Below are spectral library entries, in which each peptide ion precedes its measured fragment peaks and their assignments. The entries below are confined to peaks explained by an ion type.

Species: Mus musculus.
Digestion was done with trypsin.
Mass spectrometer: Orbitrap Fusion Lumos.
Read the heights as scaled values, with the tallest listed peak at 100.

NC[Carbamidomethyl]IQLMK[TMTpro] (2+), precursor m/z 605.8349
pk 242.149 10 "int(IQ)"
pk 247.085 14 "a2"
pk 258.054 9 "b2-NH3"
pk 275.080 80 "b2"
pk 305.214 31 "cleaved tag"
pk 388.164 29 "b3"
pk 451.319 100 "y1"
pk 582.359 69 "y2"
pk 695.443 42 "y3"
pk 805.490 10 "y4-H2O"
pk 806.474 16 "y4-NH3"
pk 823.502 21 "y4"
pk 936.584 7 "y5"
Confidence: confident, 99%

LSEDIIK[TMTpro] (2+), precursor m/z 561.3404
pk 173.128 13 "a2"
pk 183.113 11 "b2-H2O"
pk 189.087 6 "int(SE-CO)"
pk 199.071 6 "int(SE-H2O)"
pk 201.123 28 "b2"
pk 217.082 15 "int(SE)"
pk 227.066 7 "int(ED-H2O)"
pk 229.118 5 "int(DI)"
pk 245.077 13 "int(ED)"
pk 305.214 17 "cleaved tag"
pk 312.155 10 "b3-H2O"
pk 314.098 5 "int(SED-H2O)"
pk 332.109 43 "int(SED)"
pk 417.198 6 "a4"
pk 427.182 5 "b4-H2O"
pk 445.193 18 "b4"
pk 451.320 100 "y1"
pk 564.404 72 "y2"
pk 677.488 11 "y3"
pk 792.515 8 "y4"
Confidence: fairly confident, 90%

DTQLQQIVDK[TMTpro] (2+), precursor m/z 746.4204
pk 189.087 16 "a2"
pk 199.071 70 "b2-H2O"
pk 217.081 22 "b2"
pk 305.214 46 "cleaved tag"
pk 327.129 86 "b3-H2O"
pk 345.140 48 "b3"
pk 370.208 20 "int(QLQ)"
pk 451.319 100 "y1"
pk 458.224 26 "b4"
pk 566.346 89 "y2"
pk 665.414 89 "y3"
pk 778.497 34 "y4"
Confidence: confident, 99%

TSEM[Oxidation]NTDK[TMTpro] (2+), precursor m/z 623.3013
pk 161.092 11 "a2"
pk 171.076 16 "b2-H2O"
pk 189.086 11 "b2"
pk 259.074 17 "int(EM[Oxidation]-H2O)"
pk 262.085 15 "int(M[Oxidation]N)"
pk 277.085 15 "int(EM[Oxidation])"
pk 300.118 36 "b3-H2O"
pk 305.214 18 "cleaved tag"
pk 318.129 14 "b3"
pk 451.319 91 "y1"
pk 465.164 6 "b4"
pk 566.346 100 "y2"
pk 649.382 15 "y3-H2O"
pk 667.393 63 "y3"
pk 764.414 10 "y4-NH3"
pk 781.435 20 "y4"
Confidence: confident, 99%

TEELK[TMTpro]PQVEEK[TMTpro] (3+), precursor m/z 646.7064
pk 203.102 56 "a2"
pk 231.097 74 "b2"
pk 305.214 100 "cleaved tag"
pk 325.186 14 "int(PQV)"
pk 360.140 35 "b3"
pk 451.319 54 "y1"
pk 562.351 9 "y2-H2O"
pk 580.362 38 "y2"
pk 657.422 12 "int(ELK[TMTpro]-H2O)"
pk 675.435 29 "int(ELK[TMTpro])"
pk 691.394 14 "y3-H2O"
pk 709.404 51 "y3"
pk 808.472 42 "y4"
pk 877.530 10 "a5"
pk 905.524 24 "b5"
pk 919.504 10 "y5-NH3"
pk 1033.583 39 "y6"
Confidence: confident, 99%

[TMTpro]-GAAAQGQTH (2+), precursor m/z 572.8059
pk 110.071 40 "imm H"
pk 156.077 100 "y1"
pk 186.087 7 "int(QG)"
pk 200.103 7 "int(AQ)"
pk 239.113 19 "y2-H2O"
pk 257.124 39 "y2"
pk 362.236 8 "b1"
pk 368.156 7 "y3-NH3"
pk 433.272 21 "b2"
pk 442.204 11 "y4"
pk 476.315 7 "a3"
pk 504.309 58 "b3"
pk 553.236 8 "y5-NH3"
pk 564.291 13 "precursor-NH3²⁺"
pk 575.346 46 "b4"
pk 703.405 24 "b5"
pk 760.425 23 "b6"
pk 860.489 9 "a7"
pk 888.483 22 "b7"
Confidence: confident, 99%